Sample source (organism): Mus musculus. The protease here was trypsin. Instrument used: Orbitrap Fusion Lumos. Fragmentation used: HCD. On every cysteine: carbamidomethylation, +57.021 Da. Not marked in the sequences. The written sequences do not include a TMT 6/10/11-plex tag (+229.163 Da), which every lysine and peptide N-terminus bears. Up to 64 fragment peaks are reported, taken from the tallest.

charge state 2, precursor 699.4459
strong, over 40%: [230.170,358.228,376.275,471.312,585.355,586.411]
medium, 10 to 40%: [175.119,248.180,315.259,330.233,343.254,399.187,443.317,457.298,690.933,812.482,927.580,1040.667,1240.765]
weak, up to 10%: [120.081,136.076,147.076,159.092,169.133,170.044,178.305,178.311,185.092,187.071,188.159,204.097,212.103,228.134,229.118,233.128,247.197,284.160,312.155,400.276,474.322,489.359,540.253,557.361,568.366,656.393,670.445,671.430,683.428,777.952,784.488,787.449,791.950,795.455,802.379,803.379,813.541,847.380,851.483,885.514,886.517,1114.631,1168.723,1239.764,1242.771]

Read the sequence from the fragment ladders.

From precursor m/z 699.4459 and charge 2+, the neutral mass comes to 1396.877 Da.

y-ion series, C-terminus onward, starting at 19.018 (water plus a proton):
y1 376.275: +357.257 = K(+229.16)
y2 489.359: +113.084 = L/I
y3 586.411: +97.052 = P
y5 813.541: +227.130 = a mass that would fit A + R, or L/I + N, or Q + V
y6 927.580: +114.039 = N
y7 1040.667: +113.087 = L/I
Taking the last y ion from MH+ leaves 357.22 = Q with the terminal +229.16

b ladder as read from the N-terminus, with a proton (1.007) as the base:
b1 358.228: +357.221 = Q with the terminal +229.16
b2 471.312: +113.084 = L/I
b3 585.355: +114.043 = N
b5 812.482: +227.127 = a mass that would fit A + R, or L/I + N, or Q + V
What is left from the last b ion to MH+ less water: 567.39 = unidentified residues

Putting the steps together: QLN[gap 227.127]PLK. This is not a full sequence. I and L are not distinguished.

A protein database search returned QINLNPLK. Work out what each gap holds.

The gap of 227.127 is LN, calculated 227.127.
Peptide mass: 1396.881 Da (calculated).

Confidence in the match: 0.99
Assignments:
ion	m/z
y1	376.275
y2	489.359
y3	586.411
y5	813.541
y6	927.580
y7	1040.667
b1	358.228
b2	471.312
b3	585.355
b5	812.482
y4-NH3	683.428
b5-NH3	795.455
a1	330.233
a2	443.317
a3	557.361
a5	784.488
precursor-NH3++	690.933
int(NP)	212.103
int(IN)	228.134
whole tag	230.170